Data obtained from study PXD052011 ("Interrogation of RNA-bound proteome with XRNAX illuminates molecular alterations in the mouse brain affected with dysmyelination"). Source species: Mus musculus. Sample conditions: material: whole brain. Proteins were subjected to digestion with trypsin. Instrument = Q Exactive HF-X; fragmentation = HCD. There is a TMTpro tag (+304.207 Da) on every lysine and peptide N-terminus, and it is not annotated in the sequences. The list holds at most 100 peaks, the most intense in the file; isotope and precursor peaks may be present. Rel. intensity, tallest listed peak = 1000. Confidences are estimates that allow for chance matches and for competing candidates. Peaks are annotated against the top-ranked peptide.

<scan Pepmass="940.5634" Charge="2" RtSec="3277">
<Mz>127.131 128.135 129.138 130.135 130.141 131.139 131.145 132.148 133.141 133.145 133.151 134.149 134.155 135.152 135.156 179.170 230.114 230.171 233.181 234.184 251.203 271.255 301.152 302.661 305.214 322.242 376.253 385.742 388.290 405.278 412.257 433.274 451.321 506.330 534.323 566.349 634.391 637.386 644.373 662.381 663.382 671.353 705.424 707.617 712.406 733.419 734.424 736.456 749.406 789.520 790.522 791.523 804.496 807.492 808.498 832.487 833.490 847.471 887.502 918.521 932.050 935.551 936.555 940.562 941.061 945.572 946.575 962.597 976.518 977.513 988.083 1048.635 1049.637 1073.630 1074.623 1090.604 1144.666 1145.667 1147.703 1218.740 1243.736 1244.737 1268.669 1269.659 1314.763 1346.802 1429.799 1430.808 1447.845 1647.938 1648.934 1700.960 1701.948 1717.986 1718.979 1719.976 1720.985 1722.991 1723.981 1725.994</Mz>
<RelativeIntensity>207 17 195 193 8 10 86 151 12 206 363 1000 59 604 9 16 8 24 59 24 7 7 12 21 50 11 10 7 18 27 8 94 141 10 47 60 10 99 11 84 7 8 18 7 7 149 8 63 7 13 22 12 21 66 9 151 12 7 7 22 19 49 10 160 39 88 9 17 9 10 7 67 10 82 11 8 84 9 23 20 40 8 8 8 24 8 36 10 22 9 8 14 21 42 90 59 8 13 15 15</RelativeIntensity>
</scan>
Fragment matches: reporter ion at 127.13 | reporter ion at 128.14 | reporter ion at 129.14 | reporter ion at 130.14 | reporter ion at 130.14 | reporter ion at 131.14 | reporter ion at 131.15 | reporter ion at 132.15 | reporter ion at 133.14 | reporter ion at 133.15 | reporter ion at 133.15 | reporter ion at 134.15 | reporter ion at 134.16 | reporter ion at 135.15 | reporter ion at 135.16 | int TQ at 230.11 | int TQA at 301.15 | intact tag at 305.21 | a1 at 405.28 | int QAVL at 412.26 | b1 at 433.27 | y1 at 451.32 | a2 at 506.33 | b2 at 534.32 | y2 at 566.35 | a3 at 634.39 | y3 at 637.39 | b3-H2O at 644.37 | b3 at 662.38 | b3 M+1 at 663.38 | a4 at 705.42 | b4 at 733.42 | b4 M+1 at 734.42 | y4 at 736.46 | a5 at 804.50 | y5 at 807.49 | y5 M+1 at 808.50 | b5 at 832.49 | b5 M+1 at 833.49 | y6-NH3 at 918.52 | parent-NH3++ at 932.05 | y6 at 935.55 | y6 M+1 at 936.56 | parent++ at 940.56 | parent++ M+1 at 941.06 | b6 at 945.57 | b6 M+1 at 946.58 | y7 at 1048.64 | y7 M+1 at 1049.64 | b7 at 1073.63 | b8 at 1144.67 | b8 M+1 at 1145.67 | y8 at 1147.70 | y9 at 1218.74 | b9 at 1243.74 | b9 M+1 at 1244.74 | b10 at 1314.76 | y10 at 1346.80 | b11 at 1429.80 | b11 M+1 at 1430.81 | y11 at 1447.85
Assignment: QTQAVLQAVADK (almost certain, 99%)
Theoretical neutral mass: 1879.1024 Da; Share of listed intensity explained: 89%; Bond coverage: 11 of 11; Source protein: A-kinase anchor protein 12 (Akap12, Q9WTQ5); Organism: Mus musculus; Residues the ladder does not order: none